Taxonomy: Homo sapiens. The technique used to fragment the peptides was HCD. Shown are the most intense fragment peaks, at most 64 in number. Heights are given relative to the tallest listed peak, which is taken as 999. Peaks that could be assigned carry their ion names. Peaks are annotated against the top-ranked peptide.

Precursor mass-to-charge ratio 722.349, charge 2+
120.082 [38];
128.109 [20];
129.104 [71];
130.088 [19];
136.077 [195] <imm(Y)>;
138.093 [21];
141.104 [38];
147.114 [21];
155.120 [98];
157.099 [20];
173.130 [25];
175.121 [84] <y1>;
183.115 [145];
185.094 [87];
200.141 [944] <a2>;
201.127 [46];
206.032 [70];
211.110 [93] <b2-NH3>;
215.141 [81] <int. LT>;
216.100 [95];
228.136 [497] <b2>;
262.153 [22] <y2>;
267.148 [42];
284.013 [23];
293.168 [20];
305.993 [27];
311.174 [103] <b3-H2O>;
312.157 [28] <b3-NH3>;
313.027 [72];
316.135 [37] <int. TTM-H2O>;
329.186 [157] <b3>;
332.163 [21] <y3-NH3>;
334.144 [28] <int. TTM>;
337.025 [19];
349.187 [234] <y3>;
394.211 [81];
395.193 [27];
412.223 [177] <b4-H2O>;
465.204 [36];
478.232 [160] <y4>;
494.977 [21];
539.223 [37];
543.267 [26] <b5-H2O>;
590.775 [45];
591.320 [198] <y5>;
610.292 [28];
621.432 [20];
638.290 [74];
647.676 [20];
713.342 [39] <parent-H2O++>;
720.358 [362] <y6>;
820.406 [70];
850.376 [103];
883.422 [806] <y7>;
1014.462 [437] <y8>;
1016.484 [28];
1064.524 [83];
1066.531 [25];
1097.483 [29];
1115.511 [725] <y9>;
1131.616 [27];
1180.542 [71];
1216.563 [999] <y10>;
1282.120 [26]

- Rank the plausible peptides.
  #1 NLTTMYELESSR (99%)